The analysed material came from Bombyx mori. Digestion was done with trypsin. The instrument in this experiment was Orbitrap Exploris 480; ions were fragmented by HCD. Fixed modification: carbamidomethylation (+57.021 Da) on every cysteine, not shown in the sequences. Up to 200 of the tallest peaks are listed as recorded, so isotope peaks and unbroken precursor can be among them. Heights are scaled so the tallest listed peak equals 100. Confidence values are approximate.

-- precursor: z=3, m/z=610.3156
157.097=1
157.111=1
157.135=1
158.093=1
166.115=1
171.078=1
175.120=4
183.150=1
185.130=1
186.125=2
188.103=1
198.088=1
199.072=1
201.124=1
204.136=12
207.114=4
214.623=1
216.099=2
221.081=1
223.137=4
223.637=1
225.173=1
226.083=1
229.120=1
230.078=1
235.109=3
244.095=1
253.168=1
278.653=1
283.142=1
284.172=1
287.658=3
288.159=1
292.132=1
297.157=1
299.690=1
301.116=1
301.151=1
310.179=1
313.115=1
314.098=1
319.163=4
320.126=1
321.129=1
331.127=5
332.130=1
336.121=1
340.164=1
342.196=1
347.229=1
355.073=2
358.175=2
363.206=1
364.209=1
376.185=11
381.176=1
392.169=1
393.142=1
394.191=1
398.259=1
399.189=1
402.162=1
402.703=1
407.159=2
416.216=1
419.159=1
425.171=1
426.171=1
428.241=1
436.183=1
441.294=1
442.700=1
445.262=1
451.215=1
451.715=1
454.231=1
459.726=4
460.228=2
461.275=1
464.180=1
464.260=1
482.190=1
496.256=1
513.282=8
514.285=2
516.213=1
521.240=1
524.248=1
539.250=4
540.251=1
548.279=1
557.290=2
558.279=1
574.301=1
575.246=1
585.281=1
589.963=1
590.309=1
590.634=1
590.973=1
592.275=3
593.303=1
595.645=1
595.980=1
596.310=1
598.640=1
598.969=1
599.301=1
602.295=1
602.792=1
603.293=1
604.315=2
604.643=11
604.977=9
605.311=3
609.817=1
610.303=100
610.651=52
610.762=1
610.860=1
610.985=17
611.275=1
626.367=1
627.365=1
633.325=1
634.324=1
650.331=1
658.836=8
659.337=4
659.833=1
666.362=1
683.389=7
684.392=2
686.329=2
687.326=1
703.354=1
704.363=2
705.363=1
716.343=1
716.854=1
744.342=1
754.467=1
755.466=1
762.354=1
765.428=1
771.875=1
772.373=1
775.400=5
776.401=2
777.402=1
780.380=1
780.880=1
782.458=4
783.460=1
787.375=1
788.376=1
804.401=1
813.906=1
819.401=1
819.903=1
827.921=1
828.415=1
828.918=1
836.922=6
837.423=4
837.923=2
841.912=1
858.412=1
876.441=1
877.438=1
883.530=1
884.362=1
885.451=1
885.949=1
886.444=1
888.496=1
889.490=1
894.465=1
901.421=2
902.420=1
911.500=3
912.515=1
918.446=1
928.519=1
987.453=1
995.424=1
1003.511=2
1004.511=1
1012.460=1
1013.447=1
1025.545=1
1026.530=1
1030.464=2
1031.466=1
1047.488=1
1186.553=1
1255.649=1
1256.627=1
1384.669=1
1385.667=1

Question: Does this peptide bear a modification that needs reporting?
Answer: No reportable modification.

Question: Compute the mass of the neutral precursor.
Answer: 1827.925 Da = 3 × (m/z − 1.00728).

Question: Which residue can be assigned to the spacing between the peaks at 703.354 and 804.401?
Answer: The match is threonine (T): gap 101.047, residue mass 101.048.

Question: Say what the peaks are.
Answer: 175.120 [y1] | 166.115 [y2^2] | 445.262 [y3] | 223.137 [y3^2] | 287.658 [y4^2] | 703.354 [y5] | 804.401 [y6] | 402.703 [y6^2] | 918.446 [y7] | 459.726 [y7^2] | 1047.488 [y8] | 524.248 [y8^2] | 602.295 [y10^2] | 658.836 [y11^2] | 780.380 [y13^2] | 836.922 [y14^2] | 513.282 [b4] | 626.367 [b5] | 683.389 [b6] | 342.196 [b6^2] | 782.458 [b7] | 911.500 [b8] | 1025.545 [b9] | 1384.669 [b12] | 827.921 [b14^2] | 157.111 [y1-H2O] | 158.093 [y1-NH3] | 428.241 [y3-NH3] | 214.623 [y3-NH3^2] | 278.653 [y4-H2O^2] | 686.329 [y5-NH3] | 787.375 [y6-NH3] | 394.191 [y6-NH3^2] | 901.421 [y7-NH3] | 451.215 [y7-NH3^2] | 1030.464 [y8-NH3] | 1186.553 [y10-NH3] | 828.415 [y14-NH3^2] | 253.168 [b2-NH3] | 496.256 [b4-NH3] | 666.362 [b6-NH3] | 765.428 [b7-NH3] | 819.401 [b14-NH3^2] | 754.467 [a7] | 604.315 [parent-H2O^3] | 604.643 [parent-NH3^3] | 157.097 [int(GV)] | 188.103 [int(NT-CO)] | 198.088 [int(NT-H2O)] | 201.124 [int(DI-CO)] | 216.099 [int(NT)] | 229.120 [int(DI)] | 244.095 [int(QD)] | 223.637 [y3^2 isotope] | 288.159 [y4^2 isotope] | 451.715 [y7-NH3^2 isotope] | 460.228 [y7^2 isotope] | 514.285 [b4 isotope] | 602.792 [y10^2 isotope] | 603.293 [y10^2 2nd isotope] | 604.977 [parent-NH3^3 isotope] | 605.311 [parent-NH3^3 2nd isotope] | 627.365 [b5 isotope] | 659.337 [y11^2 isotope] | 659.833 [y11^2 2nd isotope] | 684.392 [b6 isotope] | 755.466 [a7 isotope] | 780.880 [y13^2 isotope] | 783.460 [b7 isotope] | 788.376 [y6-NH3 isotope] | 819.903 [b14-NH3^2 isotope] | 828.918 [y14-NH3^2 isotope] | 837.423 [y14^2 isotope] | 837.923 [y14^2 2nd isotope] | 902.420 [y7-NH3 isotope] | 1031.466 [y8-NH3 isotope] | 1385.667 [b12 isotope]

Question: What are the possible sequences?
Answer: RLQDIGVENTEENRR - 99%

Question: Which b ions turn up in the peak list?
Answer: b4, b5, b6, b7, b8, b9, b12 and b14.

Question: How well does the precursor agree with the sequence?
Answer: That is an error of +3.4 ppm, since the calculated m/z is 610.3135.